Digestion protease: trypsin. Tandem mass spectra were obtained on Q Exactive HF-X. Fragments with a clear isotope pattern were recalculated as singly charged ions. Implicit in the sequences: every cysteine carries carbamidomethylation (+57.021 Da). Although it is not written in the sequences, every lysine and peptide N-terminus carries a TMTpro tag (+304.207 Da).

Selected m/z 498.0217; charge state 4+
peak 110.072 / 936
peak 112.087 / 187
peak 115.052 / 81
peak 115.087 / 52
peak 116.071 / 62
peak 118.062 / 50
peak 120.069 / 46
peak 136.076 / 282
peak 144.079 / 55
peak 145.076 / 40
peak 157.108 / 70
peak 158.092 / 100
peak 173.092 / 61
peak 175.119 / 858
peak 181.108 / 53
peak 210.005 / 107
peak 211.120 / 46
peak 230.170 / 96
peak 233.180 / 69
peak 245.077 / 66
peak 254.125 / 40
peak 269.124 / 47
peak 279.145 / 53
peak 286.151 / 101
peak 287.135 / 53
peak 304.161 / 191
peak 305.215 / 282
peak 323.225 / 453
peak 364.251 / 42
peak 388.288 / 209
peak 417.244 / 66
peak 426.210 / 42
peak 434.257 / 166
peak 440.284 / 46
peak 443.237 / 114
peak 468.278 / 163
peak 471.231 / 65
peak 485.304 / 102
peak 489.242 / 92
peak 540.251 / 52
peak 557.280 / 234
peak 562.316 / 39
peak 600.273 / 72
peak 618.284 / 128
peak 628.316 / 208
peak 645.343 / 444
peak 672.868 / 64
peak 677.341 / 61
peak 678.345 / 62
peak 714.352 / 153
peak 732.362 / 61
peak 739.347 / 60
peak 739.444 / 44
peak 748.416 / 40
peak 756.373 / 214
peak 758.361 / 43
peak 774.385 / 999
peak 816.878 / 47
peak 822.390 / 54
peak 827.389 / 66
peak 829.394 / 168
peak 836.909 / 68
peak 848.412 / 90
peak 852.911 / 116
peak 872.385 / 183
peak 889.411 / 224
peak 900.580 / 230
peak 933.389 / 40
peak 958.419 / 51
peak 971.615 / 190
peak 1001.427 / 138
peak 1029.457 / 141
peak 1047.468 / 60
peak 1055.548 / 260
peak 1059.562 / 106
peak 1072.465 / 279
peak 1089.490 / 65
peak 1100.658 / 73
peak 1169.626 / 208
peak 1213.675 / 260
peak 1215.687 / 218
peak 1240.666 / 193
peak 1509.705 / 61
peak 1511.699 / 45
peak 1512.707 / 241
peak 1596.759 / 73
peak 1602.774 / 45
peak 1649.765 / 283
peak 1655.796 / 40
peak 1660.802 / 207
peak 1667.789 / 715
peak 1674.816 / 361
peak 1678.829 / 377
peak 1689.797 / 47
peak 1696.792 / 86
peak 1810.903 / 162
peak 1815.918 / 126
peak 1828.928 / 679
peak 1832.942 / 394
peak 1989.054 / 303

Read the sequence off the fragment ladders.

Neutral precursor mass: 1988.058 Da, from m/z 498.0217 at charge 4+.

y ladder (C-terminus first), start = water + proton (19.018):
y1 175.119: +156.101 = R
y2 304.161: +129.042 = E
y 645.343: +341.182 = an open gap
y 774.385: +129.042 = E
y 889.411: +115.026 = D
y 1089.490: +200.079 = tentatively A + E, order unknown
Remaining mass between the last y ion and MH+: 899.57 = tentatively K(+304.21) + Y, after taking off the terminal +304.21, order unknown

b ions in order from the N-terminus, measured from a proton (1.007):
b1 468.278: +467.271 = Y with the terminal +304.21
b2 900.580: +432.302 = K(+304.21)
b3 971.615: +71.035 = A
b4 1100.658: +129.043 = E
b5 1215.687: +115.029 = D

Combined: YKAEDE<gap 341.182>ER. These steps give only the mass of each gap.

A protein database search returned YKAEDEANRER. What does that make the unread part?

341.182 Da is ANR, whose residues add up to 341.181.
Its calculated mass is 1988.057 Da, and the precursor gives 1988.058.

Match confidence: high
Peak identities: y6 = 774.385, y1 = 175.119, y5 = 645.343, parent = 1989.054, whole tag = 305.215, Y immonium = 136.076, y9-NH3 = 1072.465, y4-NH3 = 557.280, b2 = 900.580, y7 = 889.411, b5 = 1215.687, y6-H2O = 756.373, y5-NH3 = 628.316, y2 = 304.161, b3 = 971.615, R-NH3 immonium = 112.087, y7-NH3 = 872.385, b1 = 468.278, y8-NH3 = 1001.427, y3-NH3 = 443.237, y2-H2O = 286.151, y1-NH3 = 158.092, b4 = 1100.658, y1-H2O = 157.108, int. EANR = 471.231, y9 = 1089.490, b6²⁺ = 672.868, y2-NH3 = 287.135, y4-NH3²⁺ = 279.145, a1 = 440.284, int. KAED = 748.416